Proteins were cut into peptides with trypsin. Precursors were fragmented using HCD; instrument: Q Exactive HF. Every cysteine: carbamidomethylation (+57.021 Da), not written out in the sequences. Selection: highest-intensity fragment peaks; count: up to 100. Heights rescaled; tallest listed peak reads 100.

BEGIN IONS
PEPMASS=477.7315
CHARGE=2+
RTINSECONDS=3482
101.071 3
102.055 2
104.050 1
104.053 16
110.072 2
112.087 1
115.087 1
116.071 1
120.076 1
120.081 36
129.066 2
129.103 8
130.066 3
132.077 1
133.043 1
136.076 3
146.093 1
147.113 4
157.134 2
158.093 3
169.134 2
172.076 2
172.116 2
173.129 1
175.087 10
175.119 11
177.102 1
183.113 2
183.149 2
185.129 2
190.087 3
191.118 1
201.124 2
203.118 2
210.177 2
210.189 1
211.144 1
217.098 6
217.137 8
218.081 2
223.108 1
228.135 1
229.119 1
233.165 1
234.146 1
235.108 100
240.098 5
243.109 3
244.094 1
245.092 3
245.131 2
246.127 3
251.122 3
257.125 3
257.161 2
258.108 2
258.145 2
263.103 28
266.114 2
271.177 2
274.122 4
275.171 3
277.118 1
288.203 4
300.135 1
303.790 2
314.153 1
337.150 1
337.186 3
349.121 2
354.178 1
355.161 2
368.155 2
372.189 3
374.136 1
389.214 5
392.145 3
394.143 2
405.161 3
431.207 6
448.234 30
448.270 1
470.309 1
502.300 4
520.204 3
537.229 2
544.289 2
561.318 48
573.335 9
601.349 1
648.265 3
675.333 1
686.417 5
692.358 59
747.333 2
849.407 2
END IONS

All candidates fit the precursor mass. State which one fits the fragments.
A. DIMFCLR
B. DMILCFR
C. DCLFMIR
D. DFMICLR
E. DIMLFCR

DFMICLR, listed as D. The b and y ion matches total 4 for A, 1 for B, 2 for C, 7 for D and 2 for E.

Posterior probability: 0.98
Peak annotations: y1 at 175.119, y2 at 288.203, y3 at 448.234, y4 at 561.318, y5 at 692.358, b2 at 263.103, b3 at 394.143, y1-NH3 at 158.093, y2-NH3 at 271.177, y3-NH3 at 431.207, y4-NH3 at 544.289, y5-NH3 at 675.333, b2-H2O at 245.092, a2 at 235.108, int MI-CO at 217.137, int MI at 245.131, int IC-CO at 246.127, int IC at 274.122, int MIC at 405.161, imm M at 104.053, imm R-NH3 at 112.087, imm F at 120.081, imm C(cam) at 133.043